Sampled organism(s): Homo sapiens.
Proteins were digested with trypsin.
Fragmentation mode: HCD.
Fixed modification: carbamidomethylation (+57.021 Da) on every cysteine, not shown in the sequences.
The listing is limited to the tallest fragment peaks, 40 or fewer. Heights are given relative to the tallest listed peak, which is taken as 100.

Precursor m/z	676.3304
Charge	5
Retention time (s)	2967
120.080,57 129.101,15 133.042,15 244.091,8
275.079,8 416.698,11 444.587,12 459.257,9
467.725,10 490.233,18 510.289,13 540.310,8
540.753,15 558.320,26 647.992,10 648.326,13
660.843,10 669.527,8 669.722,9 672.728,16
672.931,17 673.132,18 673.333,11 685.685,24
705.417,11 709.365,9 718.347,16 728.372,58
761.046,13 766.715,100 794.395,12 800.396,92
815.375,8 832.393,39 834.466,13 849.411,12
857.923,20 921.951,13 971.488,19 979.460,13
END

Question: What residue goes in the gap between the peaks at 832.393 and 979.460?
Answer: The separation is 147.067, consistent with phenylalanine (F) at residue mass 147.068.

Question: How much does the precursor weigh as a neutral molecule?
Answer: The calculation (m/z − 1.00728) × 5 returns 3376.616 Da.

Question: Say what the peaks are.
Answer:
imm. F: 120.080
y1-18: 129.101
imm. C(cam): 133.042
internal DGA: 244.091
internal CN: 275.079
b7^2: 416.698
b4: 459.257
b8^2: 490.233
y9^2: 510.289
b5-18: 540.310
b9^2: 540.753
b5: 558.320
y16^3: 647.992
y16^3+i: 648.326
y11^2: 660.843
p-18^5: 672.728
p-17^5: 672.931
p-17^5+i: 673.132
p-17^5+2i: 673.333
y17^3: 685.685
y6: 705.417
y18^3: 709.365
b6: 718.347
y19^3: 728.372
y20^3: 766.715
y21^3: 800.396
b7-17: 815.375
b7: 832.393
y7: 834.466
y22^3: 849.411
y14^2: 857.923
y15^2: 921.951
y16^2: 971.488
b8: 979.460

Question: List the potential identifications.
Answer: KTQTVCNFTDGALVQHQEWDGKESTITRK, probability 99%

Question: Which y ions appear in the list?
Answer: y6, y7, y9, y11, y14, y15, y16, y17, y18, y19, y20, y21 and y22.

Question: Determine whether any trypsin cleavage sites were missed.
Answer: 3 (after K1, K22 and R28).

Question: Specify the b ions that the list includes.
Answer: b4, b5, b6, b7, b8 and b9.

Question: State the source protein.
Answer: Fatty acid-binding protein 5 (FABP5, Q01469), residues 82 to 110.